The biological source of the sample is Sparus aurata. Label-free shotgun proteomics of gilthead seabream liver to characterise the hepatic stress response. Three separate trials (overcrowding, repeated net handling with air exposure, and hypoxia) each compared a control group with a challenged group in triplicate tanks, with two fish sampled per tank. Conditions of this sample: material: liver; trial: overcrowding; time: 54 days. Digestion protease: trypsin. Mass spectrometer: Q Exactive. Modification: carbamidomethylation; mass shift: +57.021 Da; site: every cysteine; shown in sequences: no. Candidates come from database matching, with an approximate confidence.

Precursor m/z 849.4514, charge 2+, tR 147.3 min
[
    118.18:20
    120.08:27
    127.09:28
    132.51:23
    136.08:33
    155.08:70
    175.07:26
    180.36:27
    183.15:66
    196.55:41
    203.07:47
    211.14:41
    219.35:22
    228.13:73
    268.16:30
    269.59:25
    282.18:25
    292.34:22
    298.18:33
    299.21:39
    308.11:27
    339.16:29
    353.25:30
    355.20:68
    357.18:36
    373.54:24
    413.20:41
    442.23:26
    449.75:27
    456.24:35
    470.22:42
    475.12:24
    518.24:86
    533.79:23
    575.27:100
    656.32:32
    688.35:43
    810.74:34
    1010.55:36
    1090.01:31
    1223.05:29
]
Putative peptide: GGLVEIEAVAALGPLSDS
Confidence: 90%
Modified residues: none | Molecular formula: C74H124N18O27 | Monoisotopic mass: 1696.8883 Da | Precursor mass error: -0.0 ppm | Matched intensity: 40% | Organism: Sparus aurata | Precursor neutral mass: 1696.888 Da | Order taken from the database: G1-L3, V4-E5, I6-A11, P14-L15, S16-S18
Peak assignments: 308.11 y3; 518.24 y5; 575.27 y6; 688.35 y7; 228.13 b3; 456.24 b5; 1010.55 b11; 203.07 y2-H2O; 268.16 internal-LGP; 298.18 internal-PLS; 355.20 internal-GPLS; 413.20 internal-PLSD